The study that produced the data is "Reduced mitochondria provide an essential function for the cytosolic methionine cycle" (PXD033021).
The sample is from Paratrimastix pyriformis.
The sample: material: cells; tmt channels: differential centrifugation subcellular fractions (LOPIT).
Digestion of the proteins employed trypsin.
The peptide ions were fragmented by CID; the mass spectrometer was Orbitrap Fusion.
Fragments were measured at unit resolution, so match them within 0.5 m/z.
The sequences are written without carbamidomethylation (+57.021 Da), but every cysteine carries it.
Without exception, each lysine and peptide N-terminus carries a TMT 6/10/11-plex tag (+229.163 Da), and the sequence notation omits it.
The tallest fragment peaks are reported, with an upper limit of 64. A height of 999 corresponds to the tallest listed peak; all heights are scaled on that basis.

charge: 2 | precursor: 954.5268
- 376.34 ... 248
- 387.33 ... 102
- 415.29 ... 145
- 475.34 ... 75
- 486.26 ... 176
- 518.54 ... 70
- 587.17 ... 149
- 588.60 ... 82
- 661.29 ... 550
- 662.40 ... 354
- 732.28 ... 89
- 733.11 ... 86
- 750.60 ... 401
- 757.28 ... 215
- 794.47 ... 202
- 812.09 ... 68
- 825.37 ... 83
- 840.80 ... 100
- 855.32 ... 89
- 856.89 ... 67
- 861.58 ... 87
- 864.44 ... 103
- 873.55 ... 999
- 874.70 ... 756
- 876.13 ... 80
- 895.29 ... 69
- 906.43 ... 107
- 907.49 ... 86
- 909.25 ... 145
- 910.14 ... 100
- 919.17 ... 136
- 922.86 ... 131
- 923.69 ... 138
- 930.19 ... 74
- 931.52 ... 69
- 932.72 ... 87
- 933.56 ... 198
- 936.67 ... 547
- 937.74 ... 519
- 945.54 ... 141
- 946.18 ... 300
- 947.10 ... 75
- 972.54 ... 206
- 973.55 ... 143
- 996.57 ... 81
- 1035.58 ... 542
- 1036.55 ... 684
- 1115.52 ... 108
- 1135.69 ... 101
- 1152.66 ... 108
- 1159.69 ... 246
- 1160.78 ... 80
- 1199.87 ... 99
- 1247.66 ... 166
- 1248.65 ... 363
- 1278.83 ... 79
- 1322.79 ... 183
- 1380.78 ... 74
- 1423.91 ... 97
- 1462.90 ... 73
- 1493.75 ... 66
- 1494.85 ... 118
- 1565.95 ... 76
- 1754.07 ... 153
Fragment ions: y1 (376.34); a2 (387.33); b2 (415.29); y2 (475.34); b3 (486.26); b4 (587.17); y3 or y8^2 (661.29); b5-H2O (732.28); b5 (750.60); y5 (873.55); b6 (936.67); parent-H2O^2 (945.54); y6 (972.54); y6 iso1 (973.55); b7 (1035.58); b8-NH3 (1115.52); b9 (1247.66); y10 (1493.75)
Putative peptide: NAATYWVPDWVK - very strong
Mods: only the fixed ones; Formula: C86[13C]8H136N18[15N]2O22; Mass error: +2.3 ppm; Matched intensity: 40%; Backbone bonds with an ion: 9 of 11; Protein: isoleucine--tRNA ligase (PAPYR_809, A0ABQ8UWE3); Organism: Paratrimastix pyriformis; Specificity: one end was not made by the enzyme; Stretches of unproven order: N1-A2, P8-D9